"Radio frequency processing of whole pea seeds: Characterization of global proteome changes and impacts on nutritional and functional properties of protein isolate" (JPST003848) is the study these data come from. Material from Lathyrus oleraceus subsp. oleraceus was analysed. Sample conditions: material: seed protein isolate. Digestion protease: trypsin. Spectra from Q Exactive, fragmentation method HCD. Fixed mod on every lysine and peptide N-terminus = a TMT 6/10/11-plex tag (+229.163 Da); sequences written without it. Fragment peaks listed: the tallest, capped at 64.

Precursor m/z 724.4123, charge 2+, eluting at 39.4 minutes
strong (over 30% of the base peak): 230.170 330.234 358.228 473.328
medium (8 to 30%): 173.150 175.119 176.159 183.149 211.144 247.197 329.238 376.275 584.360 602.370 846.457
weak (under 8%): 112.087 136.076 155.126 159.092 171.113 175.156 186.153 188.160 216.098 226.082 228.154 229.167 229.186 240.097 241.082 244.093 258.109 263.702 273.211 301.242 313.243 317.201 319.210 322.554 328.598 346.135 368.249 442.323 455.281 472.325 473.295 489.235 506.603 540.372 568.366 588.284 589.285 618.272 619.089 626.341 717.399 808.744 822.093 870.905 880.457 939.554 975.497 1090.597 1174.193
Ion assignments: imm(Y) at 136.076 | PI-CO internal at 183.149 | PI internal at 211.144 | intact tag at 230.170 | a1 at 330.234 | b1 at 358.228 | y1 at 376.275 | b2 at 455.281 | y2 at 473.328 | PIYD internal at 489.235 | a3 at 540.372 | b3 at 568.366 | y3-H2O at 584.360 | y3 at 602.370 | PIYDE internal at 618.272 | y4 at 717.399 | b5 at 846.457 | y5 at 880.457 | b6 at 975.497 | y7 at 1090.597
Sequence: QPIYDEPK
ID confidence: 0.99
Close rivals: nothing close
Chemical formula: C61[13C]8H108N12[15N]2O19
Calculated monoisotopic mass: 1446.8124 Da
Error: -1.6 ppm
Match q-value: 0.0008
Protein's organism: Pisum sativum
Neutral mass: 1446.810 Da